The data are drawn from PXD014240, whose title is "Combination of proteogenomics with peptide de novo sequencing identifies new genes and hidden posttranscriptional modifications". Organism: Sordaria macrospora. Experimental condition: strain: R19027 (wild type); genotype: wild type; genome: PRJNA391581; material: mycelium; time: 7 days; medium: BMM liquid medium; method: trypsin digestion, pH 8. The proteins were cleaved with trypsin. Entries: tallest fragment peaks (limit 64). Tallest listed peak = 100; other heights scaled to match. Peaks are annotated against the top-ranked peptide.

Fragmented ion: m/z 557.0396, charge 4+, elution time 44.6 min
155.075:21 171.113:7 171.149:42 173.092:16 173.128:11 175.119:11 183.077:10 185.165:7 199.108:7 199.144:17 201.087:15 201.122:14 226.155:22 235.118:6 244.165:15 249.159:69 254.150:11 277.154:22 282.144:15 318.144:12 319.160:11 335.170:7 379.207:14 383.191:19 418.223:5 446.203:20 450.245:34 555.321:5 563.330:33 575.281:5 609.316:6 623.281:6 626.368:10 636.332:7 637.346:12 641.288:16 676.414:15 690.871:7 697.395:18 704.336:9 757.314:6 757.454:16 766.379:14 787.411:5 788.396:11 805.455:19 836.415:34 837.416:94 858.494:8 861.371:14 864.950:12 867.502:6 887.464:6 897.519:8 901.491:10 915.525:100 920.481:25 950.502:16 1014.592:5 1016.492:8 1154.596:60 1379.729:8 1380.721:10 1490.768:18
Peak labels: [(175.119, "y1 +R"), (379.207, "y3 +GF"), (450.245, "y4 +A"), (563.330, "y5 +L"), (676.414, "y6 +I"), (805.455, "y7 +E"), (920.481, "y8 +D"), (1154.596, "y10 +PH"), (1379.729, "y12 +PK"), (201.087, "b2 +EA"), (1490.768, "y13-NH3"), (183.077, "b2-H2O"), (282.144, "b3-H2O"), (383.191, "b4-H2O"), (173.092, "a2"), (318.144, "int PGY"), (446.203, "int PGYQ"), (704.336, "int PKPHDE"), (1380.721, "y12 iso1")]
Call: EAVTPGYQPKPHDEILAGFR
Assignment confidence: 99%
Calculated monoisotopic mass: 2224.1277 Da; Share of listed intensity explained: 32%; Bonds covered: 10 of 19; Protein match: Vacuolar protein sorting-associated protein (SMACR_09548, A0A8S8ZY54); Residues: 205-224